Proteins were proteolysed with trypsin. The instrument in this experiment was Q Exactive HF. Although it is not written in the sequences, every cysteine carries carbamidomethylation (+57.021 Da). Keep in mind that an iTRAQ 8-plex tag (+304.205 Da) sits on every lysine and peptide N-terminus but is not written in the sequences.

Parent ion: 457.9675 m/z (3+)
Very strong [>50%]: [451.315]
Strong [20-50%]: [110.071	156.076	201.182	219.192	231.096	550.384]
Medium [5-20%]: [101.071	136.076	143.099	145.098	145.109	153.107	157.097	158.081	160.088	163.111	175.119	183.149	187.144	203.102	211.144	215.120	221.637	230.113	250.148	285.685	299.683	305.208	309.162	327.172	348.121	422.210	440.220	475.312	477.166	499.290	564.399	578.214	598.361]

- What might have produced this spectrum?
  HGVPLLK
Conf.: fairly high
Alternatives: nothing close

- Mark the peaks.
  110.07 [Imm-H] | 221.64 [b1++] | 250.15 [b2++] | 299.68 [b3++] | 305.21 [whole tag] | 451.32 [y1+] | 499.29 [b2+] | 564.40 [y2+] | 598.36 [b3+]